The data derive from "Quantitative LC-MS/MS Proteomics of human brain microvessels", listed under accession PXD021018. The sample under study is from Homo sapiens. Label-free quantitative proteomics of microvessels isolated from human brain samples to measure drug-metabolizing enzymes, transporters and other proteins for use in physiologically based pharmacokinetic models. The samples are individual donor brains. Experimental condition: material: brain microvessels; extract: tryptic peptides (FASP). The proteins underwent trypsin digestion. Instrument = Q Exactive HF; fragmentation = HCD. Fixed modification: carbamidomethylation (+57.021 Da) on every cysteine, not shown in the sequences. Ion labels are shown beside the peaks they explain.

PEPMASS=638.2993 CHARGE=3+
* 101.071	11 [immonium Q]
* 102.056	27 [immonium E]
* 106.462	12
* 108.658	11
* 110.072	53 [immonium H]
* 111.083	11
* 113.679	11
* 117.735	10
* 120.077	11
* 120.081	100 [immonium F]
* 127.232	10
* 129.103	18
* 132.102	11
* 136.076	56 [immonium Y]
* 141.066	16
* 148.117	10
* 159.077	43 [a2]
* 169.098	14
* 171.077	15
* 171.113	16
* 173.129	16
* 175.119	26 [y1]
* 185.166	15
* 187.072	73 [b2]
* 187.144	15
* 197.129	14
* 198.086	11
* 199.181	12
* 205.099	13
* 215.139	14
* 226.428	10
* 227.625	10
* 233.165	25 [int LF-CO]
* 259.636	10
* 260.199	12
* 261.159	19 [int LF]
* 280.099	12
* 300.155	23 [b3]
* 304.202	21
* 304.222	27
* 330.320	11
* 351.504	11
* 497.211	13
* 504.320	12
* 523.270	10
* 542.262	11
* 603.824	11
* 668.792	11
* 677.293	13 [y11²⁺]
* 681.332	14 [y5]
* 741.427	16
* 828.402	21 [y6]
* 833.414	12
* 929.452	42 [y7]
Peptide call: GELFLDDGHTFNYQTR
Certainty: 0.90
Modifications: none; Molecular formula: C85H121N23O28; Mass error: +0.5 ppm; Share of listed intensity explained: 52%; Bonds covered: 7 of 15; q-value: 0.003; Protein's organism: Homo sapiens; Specificity: one end was not made by the enzyme; Residues the ladder does not order: G1-E2, F4-L5, D6-H9, N12-T15